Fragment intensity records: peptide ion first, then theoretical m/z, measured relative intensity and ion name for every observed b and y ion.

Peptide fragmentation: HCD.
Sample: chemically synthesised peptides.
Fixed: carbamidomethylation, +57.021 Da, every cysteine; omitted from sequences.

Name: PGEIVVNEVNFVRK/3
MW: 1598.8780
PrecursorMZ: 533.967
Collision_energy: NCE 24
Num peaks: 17
147.113 23 y1
155.081 21 b2
284.124 26 b3
381.735 17 y6++
397.208 19 b4
496.277 34 b5
503.277 13 y8++
552.812 23 y9++
595.345 26 b6
602.346 30 y10++
658.888 28 y11++
663.394 64 y5
709.388 25 b7
723.409 39 y12++
751.920 100 y13++
762.462 12 y6
838.430 29 b8

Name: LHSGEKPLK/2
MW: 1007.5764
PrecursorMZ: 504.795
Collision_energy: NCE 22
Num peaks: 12
147.113 10 y1
251.150 82 b2
338.182 6 b3
357.250 5 y3
448.253 32 y8++
485.345 3 y4
524.246 5 b5
652.341 3 b6
671.409 6 y6
749.394 3 b7
758.441 100 y7
862.478 4 b8

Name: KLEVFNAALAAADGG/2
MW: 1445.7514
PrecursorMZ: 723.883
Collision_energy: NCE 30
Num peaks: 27
133.061 28 y2
242.186 4 b2
248.088 56 y3
319.125 23 y4
371.229 8 b3
390.162 24 y5
401.727 22 b7++
437.245 56 b8++
461.199 18 y6
470.297 20 b4
493.787 87 b9++
529.306 71 b10++
564.824 12 b11++
574.283 6 y7
600.343 2 b12++
617.366 11 b5
645.320 2 y8
686.367 2 b14++
716.357 1 y9
731.409 9 b6
802.446 28 b7
873.483 100 b8
986.567 65 b9
1057.604 46 b10
1128.641 26 b11
1199.678 11 b12
1314.705 2 b13

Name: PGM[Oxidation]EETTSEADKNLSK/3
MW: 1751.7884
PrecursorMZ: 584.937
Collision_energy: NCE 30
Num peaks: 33
147.113 46 y1
155.081 32 b2
234.145 39 y2
295.187 26 y5++
302.117 24 b3
347.229 10 y3
352.701 8 y6++
388.219 28 y7++
431.159 21 b4
452.740 12 y8++
461.272 18 y4
496.256 50 y9++
546.780 17 y10++
560.202 33 b5
589.367 21 y5
597.304 20 y11++
661.250 23 b6
661.825 23 y12++
703.791 14 b13++
704.394 29 y6
726.347 39 y13++
760.333 16 b14++
762.297 11 b7
775.431 68 y7
799.864 39 y14++
803.849 9 b15++
828.375 100 y15++
849.329 6 b8
904.473 30 y8
978.372 14 b9
991.505 38 y9
1092.553 15 y10
1164.436 10 b11

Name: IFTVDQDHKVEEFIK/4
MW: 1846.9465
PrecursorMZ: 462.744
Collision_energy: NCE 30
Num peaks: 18
147.113 32 y1
260.197 12 y2
261.160 12 b2
407.265 9 y3
496.256 2 y12+++
515.290 27 y8++
529.939 8 y13+++
536.308 8 y4
572.803 8 y9++
636.833 55 y10++
665.350 11 y5
694.346 100 y11++
743.880 67 y12++
764.419 18 y6
794.404 42 y13++
892.514 10 y7
1029.573 6 y8
1144.600 6 y9

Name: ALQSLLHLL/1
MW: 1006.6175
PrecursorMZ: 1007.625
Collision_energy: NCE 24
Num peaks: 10
382.245 30 y3
400.219 1 b4
495.329 10 y4
513.303 6 b5
608.413 3 y5
626.387 12 b6
695.445 4 y6
763.446 51 b7
823.504 3 y7
876.530 100 b8

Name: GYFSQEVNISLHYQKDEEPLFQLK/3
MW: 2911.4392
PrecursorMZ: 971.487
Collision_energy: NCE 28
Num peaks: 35
147.113 9 y1
221.092 67 b2
260.197 11 y2
368.160 49 b3
388.255 14 y3
455.193 22 b4
535.324 14 y4
583.251 9 b5
623.838 15 y10++
687.867 7 y11++
712.294 17 b6
745.461 39 y6
769.398 17 y12++
811.362 13 b7
837.928 29 y13++
874.503 10 y7
894.470 14 y14++
937.986 65 y15++
955.458 5 b16++
994.528 19 y16++
1003.546 11 y8
1038.489 11 b9
1051.549 100 y17++
1084.500 9 b18++
1101.084 85 y18++
1118.573 15 y9
1165.605 96 y19++
1229.634 39 y20++
1246.668 17 y10
1273.150 93 y21++
1327.132 5 b22++
1346.684 29 y22++
1374.726 7 y11
1537.790 9 y12
1674.849 4 y13

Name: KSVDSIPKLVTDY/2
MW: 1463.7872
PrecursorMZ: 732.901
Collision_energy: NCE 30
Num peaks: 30
182.081 39 y1
216.134 21 b2
297.108 39 y2
315.203 17 b3
364.203 1 b7++
398.156 37 y3
428.250 3 b8++
430.230 44 b4
484.792 20 b9++
497.224 10 y4
517.262 12 b5
534.327 18 b10++
584.850 11 b11++
610.308 5 y5
625.337 3 y11++
630.346 100 b6
642.364 56 b12++
727.398 6 b7
738.403 5 y6
835.456 92 y7
855.493 15 b8
948.540 6 y8
968.578 16 b9
1035.572 14 y9
1067.646 33 b10
1150.599 12 y10
1168.694 3 b11
1249.667 7 y11
1283.721 1 b12
1336.699 6 y12

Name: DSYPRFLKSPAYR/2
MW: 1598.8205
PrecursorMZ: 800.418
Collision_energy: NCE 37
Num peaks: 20
175.119 62 y1
203.066 4 b2
338.182 4 y2
409.219 1 y3
491.279 2 y8++
506.272 15 y4
547.785 2 b9++
593.304 18 y5
617.856 19 y10++
619.283 6 b5
699.388 6 y11++
721.399 17 y6
742.904 100 y12++
834.483 13 y7
879.436 5 b7
981.552 18 y8
1007.531 7 b8
1094.563 4 b9
1262.653 2 b11
1425.716 2 b12

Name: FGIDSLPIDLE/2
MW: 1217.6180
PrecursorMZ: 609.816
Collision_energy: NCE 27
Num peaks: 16
148.060 65 y1
205.097 2 b2
261.145 38 y2
318.181 3 b3
376.171 11 y3
433.208 22 b4
489.255 2 y4
520.240 29 b5
586.308 100 y5
633.324 44 b6
699.392 7 y6
730.377 9 b7
843.461 2 b8
958.488 42 b9
1071.557 2 y10
1071.572 2 b10

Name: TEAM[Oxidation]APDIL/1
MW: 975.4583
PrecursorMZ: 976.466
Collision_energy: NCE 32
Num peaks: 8
231.098 16 b2
245.186 18 y2
302.135 52 b3
449.170 60 b4
457.266 100 y4
520.207 34 b5
528.303 30 y5
845.371 13 b8

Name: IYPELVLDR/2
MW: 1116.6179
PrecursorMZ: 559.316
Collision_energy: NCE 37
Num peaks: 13
175.119 43 y1
251.653 1 y4++
277.155 7 b2
290.146 6 y2
308.195 1 y5++
403.230 20 y3
421.243 30 y7++
502.298 34 y4
502.774 1 y8++
615.382 86 y5
744.425 55 y6
841.478 100 y7
1004.541 3 y8

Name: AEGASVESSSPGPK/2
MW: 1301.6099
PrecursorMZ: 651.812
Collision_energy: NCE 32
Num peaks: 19
147.113 3 y1
201.087 34 b2
244.166 5 y2
258.108 65 b3
301.187 4 y3
329.146 16 b4
398.240 42 y4
416.178 4 b5
444.227 4 y9++
485.272 11 y5
487.743 2 y10++
515.246 2 b6
572.304 15 y6
659.336 43 y7
788.378 100 y8
887.447 42 y9
974.479 79 y10
1045.516 9 y11
1102.537 38 y12

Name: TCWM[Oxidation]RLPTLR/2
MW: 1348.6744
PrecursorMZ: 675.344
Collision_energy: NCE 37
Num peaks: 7
175.119 100 y1
262.086 55 b2
288.203 12 y2
378.248 10 y6++
448.165 14 b3
486.303 41 y4
599.388 34 y5